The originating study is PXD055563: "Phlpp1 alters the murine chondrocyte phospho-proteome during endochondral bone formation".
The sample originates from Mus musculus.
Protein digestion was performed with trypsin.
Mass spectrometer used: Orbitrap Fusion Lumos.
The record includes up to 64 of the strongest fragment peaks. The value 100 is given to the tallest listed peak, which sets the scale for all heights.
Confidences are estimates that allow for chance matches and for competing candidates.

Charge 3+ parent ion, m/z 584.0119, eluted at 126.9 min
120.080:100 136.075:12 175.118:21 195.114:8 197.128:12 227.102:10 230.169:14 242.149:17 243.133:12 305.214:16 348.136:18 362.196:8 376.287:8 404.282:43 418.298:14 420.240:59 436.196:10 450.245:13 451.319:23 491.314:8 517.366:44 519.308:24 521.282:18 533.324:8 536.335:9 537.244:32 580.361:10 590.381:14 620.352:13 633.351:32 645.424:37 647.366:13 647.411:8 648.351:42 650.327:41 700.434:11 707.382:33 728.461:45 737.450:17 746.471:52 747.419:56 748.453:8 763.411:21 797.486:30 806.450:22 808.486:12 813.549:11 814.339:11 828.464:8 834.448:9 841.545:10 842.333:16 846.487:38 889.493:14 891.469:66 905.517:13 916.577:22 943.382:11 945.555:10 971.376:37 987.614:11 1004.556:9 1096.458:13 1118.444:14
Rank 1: [TMTpro]-VLQTLGALLTTC[Carbamidomethyl]R, 99%
Calculated monoisotopic mass: 1749.0143 Da
Mass error: -0.3 ppm
Explained intensity: 37%
From protein: Nucleotide exchange factor SIL1 (Sil1, Q9EPK6)
Protein's organism: Mus musculus
Order not shown by the fragments: T11-C12
Fragment annotation: 175.118 y1 | 242.149 int. LGA | 305.214 tag ion | 376.287 a1 | 404.282 b1 | 436.196 y3 | 517.366 b2 | 537.244 y4 | 645.424 b3 | 650.327 y5 | 728.461 b4-H2O | 746.471 b4 | 763.411 y6 | 834.448 y7 | 841.545 b5-H2O | 891.469 y8 | 916.577 b6 | 987.614 b7 | 1004.556 y9